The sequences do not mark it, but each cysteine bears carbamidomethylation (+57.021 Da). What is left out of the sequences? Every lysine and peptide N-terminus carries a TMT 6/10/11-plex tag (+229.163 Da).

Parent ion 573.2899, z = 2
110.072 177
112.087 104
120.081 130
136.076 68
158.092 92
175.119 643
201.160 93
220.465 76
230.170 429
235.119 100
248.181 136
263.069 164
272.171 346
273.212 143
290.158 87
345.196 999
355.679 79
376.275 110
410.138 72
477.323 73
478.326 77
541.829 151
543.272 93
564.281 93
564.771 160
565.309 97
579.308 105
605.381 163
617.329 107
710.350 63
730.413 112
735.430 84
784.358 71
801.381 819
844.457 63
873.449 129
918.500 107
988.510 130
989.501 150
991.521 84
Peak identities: 110.072 Imm-H; 112.087 Imm-R-NH3; 120.081 Imm-F; 158.092 y1-NH3; 175.119 y1; 230.170 tag ion; 235.119 int PH; 345.196 b1; 355.679 b4^2; 564.281 precursor-H2O^2; 564.771 precursor-NH3^2; 579.308 b3; 710.350 b4; 784.358 y6-NH3; 801.381 y6
What it could be:
- DPHMFNR - 95%
Elemental formula: C47[13C]4H77N14[15N]O13S
Precursor mass error: +0.2 ppm
Species: Oceanidesulfovibrio marinus

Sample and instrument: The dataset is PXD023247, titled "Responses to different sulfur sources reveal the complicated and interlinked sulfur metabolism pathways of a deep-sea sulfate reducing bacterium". The sample was sourced from Oceanidesulfovibrio marinus. Conditions of this sample: run type: fraction series; strain: CS1; material: cells. Cleaved with trypsin. MS2 spectra: HCD, acquired on Q Exactive Plus.